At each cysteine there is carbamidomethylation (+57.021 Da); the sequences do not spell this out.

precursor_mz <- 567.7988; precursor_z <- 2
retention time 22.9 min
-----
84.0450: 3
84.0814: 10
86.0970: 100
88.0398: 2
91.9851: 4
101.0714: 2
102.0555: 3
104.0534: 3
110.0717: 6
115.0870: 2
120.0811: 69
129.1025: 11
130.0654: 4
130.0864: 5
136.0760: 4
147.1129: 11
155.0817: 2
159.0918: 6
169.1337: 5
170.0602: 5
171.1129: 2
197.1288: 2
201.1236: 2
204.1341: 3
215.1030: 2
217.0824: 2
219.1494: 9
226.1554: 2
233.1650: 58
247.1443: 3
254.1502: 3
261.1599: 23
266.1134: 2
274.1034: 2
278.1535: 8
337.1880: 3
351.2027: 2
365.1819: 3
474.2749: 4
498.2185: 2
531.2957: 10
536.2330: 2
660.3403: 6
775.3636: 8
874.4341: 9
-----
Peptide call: IFVDEGPVMK (prob. 0.99)
Formula: C52H83N11O15S | Error: +3.5 ppm | Share of listed intensity explained: 86% | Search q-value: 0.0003 | Protein match: Large ribosomal subunit protein uL22 (rplV, A0A191W6J7) | Neutral mass: 1133.583 Da | Order not shown by the fragments: I1-F2, P7-V8
Explained peaks:
m/z 86.0970: immonium L/I
m/z 120.0811: immonium F
m/z 233.1650: a2+
m/z 261.1599: b2+
m/z 129.1025: y1-H2O+
m/z 147.1129: y1+
m/z 84.0814: immonium K-NH3
m/z 531.2957: y5+
m/z 874.4341: y8+
m/z 219.1494: internal FV-CO
m/z 278.1535: y2+
m/z 775.3636: y7+
m/z 660.3403: y6+
m/z 130.0864: y1-NH3+
m/z 169.1337: internal PV-CO
m/z 474.2749: y4+
m/z 84.0450: immonium E-H2O
m/z 254.1502: internal GPV
m/z 247.1443: internal FV
m/z 102.0555: immonium E
m/z 104.0534: immonium M
m/z 197.1288: internal PV
m/z 155.0817: internal GP
m/z 88.0398: immonium D
m/z 215.1030: internal VD

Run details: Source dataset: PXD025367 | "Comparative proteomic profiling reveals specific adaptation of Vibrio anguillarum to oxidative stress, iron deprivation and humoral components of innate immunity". Species: Vibrio anguillarum. Enzyme: trypsin. Run on Q Exactive, fragmented with HCD.